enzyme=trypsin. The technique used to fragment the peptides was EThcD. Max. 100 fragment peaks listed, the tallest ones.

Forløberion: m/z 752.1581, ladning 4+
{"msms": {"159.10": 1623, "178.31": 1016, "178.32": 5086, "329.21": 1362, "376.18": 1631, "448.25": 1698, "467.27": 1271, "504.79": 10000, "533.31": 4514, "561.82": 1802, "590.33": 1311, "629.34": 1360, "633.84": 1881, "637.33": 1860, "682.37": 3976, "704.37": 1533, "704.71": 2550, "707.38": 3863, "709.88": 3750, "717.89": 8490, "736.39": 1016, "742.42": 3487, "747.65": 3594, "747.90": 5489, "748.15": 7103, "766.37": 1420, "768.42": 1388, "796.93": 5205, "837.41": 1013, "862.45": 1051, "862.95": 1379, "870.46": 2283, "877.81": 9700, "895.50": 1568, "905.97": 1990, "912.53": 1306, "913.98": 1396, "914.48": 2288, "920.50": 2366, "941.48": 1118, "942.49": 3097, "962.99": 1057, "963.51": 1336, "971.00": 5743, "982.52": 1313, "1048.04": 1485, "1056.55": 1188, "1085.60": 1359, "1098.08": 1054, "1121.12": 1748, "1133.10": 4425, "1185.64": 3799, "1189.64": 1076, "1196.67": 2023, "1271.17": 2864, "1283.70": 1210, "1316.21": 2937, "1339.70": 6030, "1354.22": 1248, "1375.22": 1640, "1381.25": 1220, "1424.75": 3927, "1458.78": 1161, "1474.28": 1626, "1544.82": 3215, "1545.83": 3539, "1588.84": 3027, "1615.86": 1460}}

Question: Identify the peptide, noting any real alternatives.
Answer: TEQRPIAVLGGGSFGTAVANLLAENGHAVR, high

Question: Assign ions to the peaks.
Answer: z1 = 159.10 | z3 = 329.21 | c3 = 376.18 | b8++ = 448.25 | z4+H = 467.27 | b9++ = 504.79 | b10++ = 533.31 | b11++ = 561.82 | b12++ = 590.33 | c5 = 629.34 | b13++ = 633.84 | z6 = 637.33 | y13++ = 682.37 | y22+++ = 704.37 | y22+++ iso1 = 704.71 | b14++ = 707.38 | z14++ = 709.88 | y14++ = 717.89 | c6 = 742.42 | parent-H2O++++ = 747.65 | parent-NH3++++ = 747.90 | parent-NH3++++ iso1 = 748.15 | z7 = 766.37 | y15++ = 768.42 | y16++ = 796.93 | z8 = 837.41 | z17++ = 862.45 | b18-NH3++ = 862.95 | y17++ = 870.46 | z27+++ = 877.81 | b8 = 895.50 | z18++ = 905.97 | c8 = 912.53 | y18++ = 913.98 | y18++ iso1 = 914.48 | z28+++ = 920.50 | y19++ = 942.49 | z20++ = 962.99 | z29+++ = 963.51 | y20++ = 971.00 | z22++ = 1048.04 | c22++ = 1085.60 | c23++ = 1121.12 | z24++ = 1133.10 | c24++ = 1185.64 | z25++ = 1189.64 | c12 = 1196.67 | c26++ = 1271.17 | c13 = 1283.70 | z27++ = 1316.21 | c27++ = 1339.70 | c28++ = 1375.22 | c29++ = 1424.75 | c16 = 1588.84